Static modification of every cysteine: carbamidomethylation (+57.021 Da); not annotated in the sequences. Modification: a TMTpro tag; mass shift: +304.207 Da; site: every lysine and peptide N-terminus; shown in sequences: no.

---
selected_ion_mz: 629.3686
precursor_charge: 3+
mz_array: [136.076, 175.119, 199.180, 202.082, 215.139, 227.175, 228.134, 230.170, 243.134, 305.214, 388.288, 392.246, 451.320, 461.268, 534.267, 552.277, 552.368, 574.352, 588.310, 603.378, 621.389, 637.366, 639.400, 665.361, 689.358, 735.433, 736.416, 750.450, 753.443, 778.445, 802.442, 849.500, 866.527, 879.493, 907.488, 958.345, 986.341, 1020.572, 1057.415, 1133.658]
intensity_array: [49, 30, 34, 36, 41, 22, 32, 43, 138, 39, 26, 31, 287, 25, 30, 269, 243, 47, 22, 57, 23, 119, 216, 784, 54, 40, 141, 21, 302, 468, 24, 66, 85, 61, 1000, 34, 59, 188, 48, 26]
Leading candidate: SCILEILNSTK
P(correct): 99%
Alternatives: nothing close
Modifications: only the fixed ones
Molecular formula: C70[13C]14H146N16[15N]4O25S
Precursor mass error: -0.0 ppm
Matched intensity: 90%
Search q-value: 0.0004
Protein match: Titin (TTN, A0A9F5I8Y1)
Fragment matches:
- 199.180: int IL-CO
- 202.082: int NS
- 215.139: int LE-CO
- 227.175: int IL
- 228.134: int LN
- 243.134: int LE
- 305.214: whole tag
- 392.246: b1
- 451.320: y1
- 534.267: b2-H2O
- 552.277: b2
- 552.368: y2
- 621.389: y3-H2O
- 637.366: a3
- 639.400: y3
- 665.361: b3
- 735.433: y4-H2O
- 736.416: y4-NH3
- 750.450: a4
- 753.443: y4
- 778.445: b4
- 849.500: y5-NH3
- 866.527: y5
- 879.493: a5
- 907.488: b5
- 1020.572: b6
- 1133.658: b7

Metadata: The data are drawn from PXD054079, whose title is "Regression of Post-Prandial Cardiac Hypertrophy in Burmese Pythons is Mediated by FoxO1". organism=Python bivittatus. Sample conditions: material: heart ventricle tissue; mixed: pooled feeding timepoints (TMT multiplex). Enzymatic digestion was performed using trypsin. Instrument for these spectra: Q Exactive HF-X. Where isotope peaks gave a fragment's charge, it was converted to its singly charged m/z.